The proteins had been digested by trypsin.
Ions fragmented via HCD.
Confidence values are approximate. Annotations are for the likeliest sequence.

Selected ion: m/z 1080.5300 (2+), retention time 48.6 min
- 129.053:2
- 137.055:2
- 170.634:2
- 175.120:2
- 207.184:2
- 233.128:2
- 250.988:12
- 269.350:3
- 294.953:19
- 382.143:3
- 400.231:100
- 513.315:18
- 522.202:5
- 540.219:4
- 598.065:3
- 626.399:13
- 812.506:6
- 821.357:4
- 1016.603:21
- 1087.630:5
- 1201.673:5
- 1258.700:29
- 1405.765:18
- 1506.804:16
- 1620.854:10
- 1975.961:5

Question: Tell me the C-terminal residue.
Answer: Arginine, symbol R.

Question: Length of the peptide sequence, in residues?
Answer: 21 residues in total.

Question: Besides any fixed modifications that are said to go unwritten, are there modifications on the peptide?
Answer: Yes, oxidation on M3.

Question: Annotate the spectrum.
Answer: y1 (175.120), y4 (400.231), y5 (513.315), y6 (626.399), y8 (812.506), y10 (1016.603), y11 (1087.630), y12 (1201.673), y13 (1258.700), y14 (1405.765), y15 (1506.804), y16 (1620.854), b3 (382.143), b5 (540.219), b5-H2O (522.202)

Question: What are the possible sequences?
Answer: SFM[+15.9949]SANTFGNAGFSVLLPGAR, 99%

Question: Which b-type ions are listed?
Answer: b3 and b5.

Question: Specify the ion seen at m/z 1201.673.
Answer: Peak at m/z 1201.673, assigned y12: the last 12 residues (NAGFSVLLPGAR), charge 1+.

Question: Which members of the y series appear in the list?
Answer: y1, y4, y5, y6, y8, y10, y11, y12, y13, y14, y15 and y16.

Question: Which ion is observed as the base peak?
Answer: For m/z 400.231, the assignment is y4: the last 4 residues (PGAR), charge 1+.